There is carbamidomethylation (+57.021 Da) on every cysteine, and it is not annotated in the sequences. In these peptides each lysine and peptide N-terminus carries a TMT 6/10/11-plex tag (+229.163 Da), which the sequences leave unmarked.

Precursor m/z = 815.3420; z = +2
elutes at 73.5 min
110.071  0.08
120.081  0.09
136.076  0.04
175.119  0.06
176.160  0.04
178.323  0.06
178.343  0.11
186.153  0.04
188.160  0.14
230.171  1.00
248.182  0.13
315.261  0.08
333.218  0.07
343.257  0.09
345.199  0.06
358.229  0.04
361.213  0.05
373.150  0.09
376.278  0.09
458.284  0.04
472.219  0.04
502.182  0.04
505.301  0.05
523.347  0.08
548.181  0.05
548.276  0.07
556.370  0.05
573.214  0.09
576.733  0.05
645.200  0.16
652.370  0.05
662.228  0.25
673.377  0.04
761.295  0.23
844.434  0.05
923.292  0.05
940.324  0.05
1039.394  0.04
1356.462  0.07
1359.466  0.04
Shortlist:
  MTEYDCEFANV plus a sodium ion in place of a proton (+21.982 Da), site not determined | 35%
Measured neutral mass: 1628.669 Da
Matched peaks: {"imm(F)": 120.081, "imm(Y)": 136.076, "whole tag": 230.171, "a1": 333.218, "b1": 361.213, "y6": 761.295, "y8": 1039.394}

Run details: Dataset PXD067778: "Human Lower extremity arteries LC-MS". Species sampled: Homo sapiens. Conditions of this sample: material: lower extremity artery. Digestion protease: trypsin. Acquisition: HCD on TripleTOF 5600.